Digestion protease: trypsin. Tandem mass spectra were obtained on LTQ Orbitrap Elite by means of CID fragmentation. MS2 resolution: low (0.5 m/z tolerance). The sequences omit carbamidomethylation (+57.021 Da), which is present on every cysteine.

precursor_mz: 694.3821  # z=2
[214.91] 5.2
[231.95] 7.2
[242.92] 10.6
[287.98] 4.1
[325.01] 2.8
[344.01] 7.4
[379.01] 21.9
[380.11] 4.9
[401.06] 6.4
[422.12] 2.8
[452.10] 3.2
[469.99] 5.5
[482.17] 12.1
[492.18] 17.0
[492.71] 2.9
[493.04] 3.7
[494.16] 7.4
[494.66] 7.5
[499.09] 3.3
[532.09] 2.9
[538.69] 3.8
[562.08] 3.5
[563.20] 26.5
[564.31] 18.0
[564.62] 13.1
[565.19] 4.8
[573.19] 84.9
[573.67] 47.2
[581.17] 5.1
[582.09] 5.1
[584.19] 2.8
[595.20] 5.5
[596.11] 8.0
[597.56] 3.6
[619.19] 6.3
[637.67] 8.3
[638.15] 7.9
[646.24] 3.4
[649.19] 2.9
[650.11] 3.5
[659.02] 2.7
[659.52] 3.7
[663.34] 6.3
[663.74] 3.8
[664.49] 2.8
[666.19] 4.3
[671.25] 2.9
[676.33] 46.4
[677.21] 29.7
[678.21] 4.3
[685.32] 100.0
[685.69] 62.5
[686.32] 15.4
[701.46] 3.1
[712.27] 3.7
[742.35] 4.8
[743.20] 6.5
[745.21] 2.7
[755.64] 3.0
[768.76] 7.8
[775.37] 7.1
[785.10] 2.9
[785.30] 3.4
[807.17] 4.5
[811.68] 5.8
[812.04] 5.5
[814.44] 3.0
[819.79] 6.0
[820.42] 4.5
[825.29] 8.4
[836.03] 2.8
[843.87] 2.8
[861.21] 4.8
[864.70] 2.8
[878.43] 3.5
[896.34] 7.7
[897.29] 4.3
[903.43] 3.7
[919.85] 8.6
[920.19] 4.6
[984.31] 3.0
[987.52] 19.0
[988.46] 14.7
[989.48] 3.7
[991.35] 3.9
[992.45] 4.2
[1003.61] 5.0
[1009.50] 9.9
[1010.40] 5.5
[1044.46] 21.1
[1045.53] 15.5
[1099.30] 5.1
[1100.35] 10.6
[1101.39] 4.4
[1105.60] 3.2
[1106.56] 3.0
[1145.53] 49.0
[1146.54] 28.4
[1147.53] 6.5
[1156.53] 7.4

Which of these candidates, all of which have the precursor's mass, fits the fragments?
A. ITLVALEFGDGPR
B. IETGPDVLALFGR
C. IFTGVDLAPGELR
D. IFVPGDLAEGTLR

B
The b and y ions that match come to 3 for A, 20 for B, 5 for C and 7 for D.

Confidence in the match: confident, 99%
Ion assignments:
m/z 231.95: y2
m/z 379.01: y3
m/z 492.18: y4
m/z 563.20: y5
m/z 676.33: y6
m/z 775.37: y7
m/z 987.52: y9
m/z 1044.46: y10
m/z 1145.53: y11
m/z 573.19: y11^2+
m/z 637.67: y12^2+
m/z 242.92: b2
m/z 344.01: b3
m/z 401.06: b4
m/z 712.27: b7
m/z 825.29: b8
m/z 896.34: b9
m/z 1009.50: b10
m/z 1156.53: b11
m/z 595.20: b6-H2O
m/z 878.43: b9-H2O
m/z 991.35: b10-H2O
m/z 685.32: p-H2O^2+
m/z 380.11: y3 iso1
m/z 897.29: b9 iso1
m/z 988.46: y9 iso1
m/z 1010.40: b10 iso1
m/z 1045.53: y10 iso1
m/z 1146.54: y11 iso1